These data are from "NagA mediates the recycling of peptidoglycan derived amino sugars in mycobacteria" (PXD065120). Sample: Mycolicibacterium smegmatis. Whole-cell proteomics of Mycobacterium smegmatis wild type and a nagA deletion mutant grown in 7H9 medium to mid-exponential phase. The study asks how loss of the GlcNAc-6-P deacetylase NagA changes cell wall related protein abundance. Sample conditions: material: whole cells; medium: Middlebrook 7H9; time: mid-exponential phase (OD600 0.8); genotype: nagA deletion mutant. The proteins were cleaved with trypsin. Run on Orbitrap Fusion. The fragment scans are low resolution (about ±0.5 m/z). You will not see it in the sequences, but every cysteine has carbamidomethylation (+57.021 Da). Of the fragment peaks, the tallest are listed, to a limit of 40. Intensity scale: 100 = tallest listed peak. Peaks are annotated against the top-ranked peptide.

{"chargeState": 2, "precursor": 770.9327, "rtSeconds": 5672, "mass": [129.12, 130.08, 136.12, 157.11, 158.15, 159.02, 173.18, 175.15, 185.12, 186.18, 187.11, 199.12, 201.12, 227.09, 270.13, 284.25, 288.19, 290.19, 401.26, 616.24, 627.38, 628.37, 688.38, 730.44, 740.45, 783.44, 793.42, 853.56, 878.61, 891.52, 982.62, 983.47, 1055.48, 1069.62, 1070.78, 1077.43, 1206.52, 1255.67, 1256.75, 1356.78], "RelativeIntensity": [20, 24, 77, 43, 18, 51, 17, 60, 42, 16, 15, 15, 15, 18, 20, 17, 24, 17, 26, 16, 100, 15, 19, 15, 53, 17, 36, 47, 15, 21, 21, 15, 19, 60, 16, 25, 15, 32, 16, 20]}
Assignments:
m/z 627.38: y5
m/z 1069.62: y9
m/z 175.15: y1
m/z 740.45: y6
m/z 853.56: y7
m/z 157.11: a2 or y1-H2O
m/z 185.12: b2
m/z 1255.67: y11
m/z 401.26: y3
m/z 288.19: y2
m/z 982.62: y8
m/z 270.13: y2-H2O
m/z 1356.78: y12
m/z 688.38: b7
m/z 783.44: b8-H2O
m/z 1070.78: y9+i
m/z 1256.75: y11+i
m/z 983.47: y8+i
Candidate peptides:
  ALTGESELLPEILR | 99%
Bonds covered: 10 of 13; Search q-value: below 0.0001; Protein: Mosc domain protein (MSMEG_3483, A0QXZ9); Protein positions: 188-201; Species: Mycolicibacterium smegmatis; Stretches of unproven order: A1-L2, G4-E5, P10-E11